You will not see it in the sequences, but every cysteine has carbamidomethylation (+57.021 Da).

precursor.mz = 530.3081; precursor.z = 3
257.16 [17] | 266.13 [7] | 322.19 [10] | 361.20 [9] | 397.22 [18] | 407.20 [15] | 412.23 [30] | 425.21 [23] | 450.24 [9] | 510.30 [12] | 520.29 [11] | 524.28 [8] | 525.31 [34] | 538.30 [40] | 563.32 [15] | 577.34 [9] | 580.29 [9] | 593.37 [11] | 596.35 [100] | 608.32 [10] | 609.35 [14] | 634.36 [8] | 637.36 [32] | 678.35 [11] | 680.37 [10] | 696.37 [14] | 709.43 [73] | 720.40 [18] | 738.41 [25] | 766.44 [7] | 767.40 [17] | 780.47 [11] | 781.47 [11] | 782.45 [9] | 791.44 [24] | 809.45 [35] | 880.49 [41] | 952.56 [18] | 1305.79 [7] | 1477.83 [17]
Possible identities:
#1 LSSHLVTAALALHQK, probability 99%
Modifications: none | Formula: C71H121N21O20 | Calculated monoisotopic mass: 1587.9097 Da | Precursor error: -4.5 ppm | Share of listed intensity explained: 75% | Cleavages seen: 9 of 14 | Source protein: Dynein axonemal heavy chain 17 (Dnah17, Q69Z23) | Residues: 2608-2622 | Organism: Mus musculus | Residues the ladder does not order: L1-H4, H13-K15
Assignments:
- y2-H2O, 257.16
- int(ALH), 322.19
- a4, 397.22
- b4-H2O, 407.20
- y3, 412.23
- b4, 425.21
- int(ALHQ), 450.24
- b5-H2O, 520.29
- y4, 525.31
- b5, 538.30
- y5, 596.35
- b6, 637.36
- y6, 709.43
- b7-H2O, 720.40
- b7, 738.41
- y7, 780.47
- y7 isotope, 781.47
- b8-H2O, 791.44
- b8, 809.45
- b9, 880.49
- y9, 952.56

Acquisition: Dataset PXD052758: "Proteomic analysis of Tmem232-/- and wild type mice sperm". Source species: Mus musculus. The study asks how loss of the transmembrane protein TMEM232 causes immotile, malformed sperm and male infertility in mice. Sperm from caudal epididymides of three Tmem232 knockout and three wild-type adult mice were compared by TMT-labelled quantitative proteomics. The digesting enzyme was trypsin. The instrument used was timsTOF Pro. The peak lists were processed by MaxQuant, which moves fragments of known charge to their 1+ m/z.